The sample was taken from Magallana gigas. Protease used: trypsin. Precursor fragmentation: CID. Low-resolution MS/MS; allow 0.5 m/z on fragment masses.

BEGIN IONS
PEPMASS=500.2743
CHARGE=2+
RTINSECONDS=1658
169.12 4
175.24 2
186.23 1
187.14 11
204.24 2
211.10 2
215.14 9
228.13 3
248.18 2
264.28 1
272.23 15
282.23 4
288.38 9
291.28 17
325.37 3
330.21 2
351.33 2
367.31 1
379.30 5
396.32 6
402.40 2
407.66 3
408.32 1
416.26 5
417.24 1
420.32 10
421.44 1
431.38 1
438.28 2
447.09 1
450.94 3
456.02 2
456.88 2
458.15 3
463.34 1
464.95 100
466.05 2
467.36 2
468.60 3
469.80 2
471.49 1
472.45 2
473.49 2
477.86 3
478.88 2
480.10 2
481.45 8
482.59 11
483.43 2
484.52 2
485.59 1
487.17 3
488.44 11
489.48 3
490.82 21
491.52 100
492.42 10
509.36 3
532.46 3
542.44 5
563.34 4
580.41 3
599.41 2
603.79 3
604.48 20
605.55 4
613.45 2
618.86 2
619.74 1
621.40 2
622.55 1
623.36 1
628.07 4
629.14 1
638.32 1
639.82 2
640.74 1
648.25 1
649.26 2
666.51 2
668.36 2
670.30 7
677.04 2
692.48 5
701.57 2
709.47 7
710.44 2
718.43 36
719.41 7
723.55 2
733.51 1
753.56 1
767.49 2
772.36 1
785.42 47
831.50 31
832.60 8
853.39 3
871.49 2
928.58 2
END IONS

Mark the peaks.
ion	m/z
b2	169.12
y2-NH3	187.14
b3	282.23
y3	291.28
b4-NH3	379.30
b4	396.32
y4	420.32
y4 isotope	421.44
y9 2+	464.95
a5	481.45
precursor-H2O 2+	491.52
b5	509.36
b6-NH3	563.34
b6	580.41
y6	604.48
y6 isotope	605.55
b7-NH3	692.48
b7	709.47
b7 isotope	710.44
y7	718.43
y7 isotope	719.41
y8	831.50
y8 isotope	832.60
y9	928.58

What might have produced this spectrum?
#1 APLNIAESGK: secure, 99%

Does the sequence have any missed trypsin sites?
It has none.